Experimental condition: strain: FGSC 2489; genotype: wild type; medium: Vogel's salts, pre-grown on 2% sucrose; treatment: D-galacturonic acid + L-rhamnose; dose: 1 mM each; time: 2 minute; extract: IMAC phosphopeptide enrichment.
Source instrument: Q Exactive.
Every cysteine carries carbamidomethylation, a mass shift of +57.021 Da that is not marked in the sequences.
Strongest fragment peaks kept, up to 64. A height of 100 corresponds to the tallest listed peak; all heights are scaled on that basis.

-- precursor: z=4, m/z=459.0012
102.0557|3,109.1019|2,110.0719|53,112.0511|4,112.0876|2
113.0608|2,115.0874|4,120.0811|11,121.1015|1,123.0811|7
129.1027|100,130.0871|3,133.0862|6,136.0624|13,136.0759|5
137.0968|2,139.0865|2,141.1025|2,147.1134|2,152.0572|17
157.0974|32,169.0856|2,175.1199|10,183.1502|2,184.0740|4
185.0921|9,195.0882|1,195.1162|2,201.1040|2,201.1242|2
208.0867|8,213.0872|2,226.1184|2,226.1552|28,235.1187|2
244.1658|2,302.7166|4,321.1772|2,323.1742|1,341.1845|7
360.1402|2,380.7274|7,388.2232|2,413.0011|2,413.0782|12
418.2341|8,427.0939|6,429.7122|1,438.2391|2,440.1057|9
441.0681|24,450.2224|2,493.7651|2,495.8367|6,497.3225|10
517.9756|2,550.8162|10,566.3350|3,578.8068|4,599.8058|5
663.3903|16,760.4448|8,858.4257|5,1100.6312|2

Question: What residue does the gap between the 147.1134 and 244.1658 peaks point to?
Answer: The distance between the peaks is 97.0524, which fits the residue mass of proline (P), 97.0528.

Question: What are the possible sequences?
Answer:
#1 SPPKPKPDKPPS[Phospho]PRPK 0.99

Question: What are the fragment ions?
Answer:
- y1-H2O, 129.10
- a2, 157.10
- y2-H2O, 226.16
- y6-H3PO4, 663.39
- y10-H3PO4^2, 550.82
- y4, 497.32
- b2, 185.09
- y7-H3PO4, 760.44
- KPD internal, 341.18
- y7-H3PO4^2, 380.73
- y10^2, 599.81
- y7, 858.43
- y1-NH3, 130.09
- y5-H3PO4, 566.34
- y1, 147.11
- y2, 244.17
- y8^2, 493.77
- y10-H3PO4, 1100.63
- PKPD internal, 438.24
- imm(R-NH3), 112.09
- y7^2, 429.71

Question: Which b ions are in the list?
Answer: b2.

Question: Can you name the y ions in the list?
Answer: y1, y2, y4, y7, y8 and y10.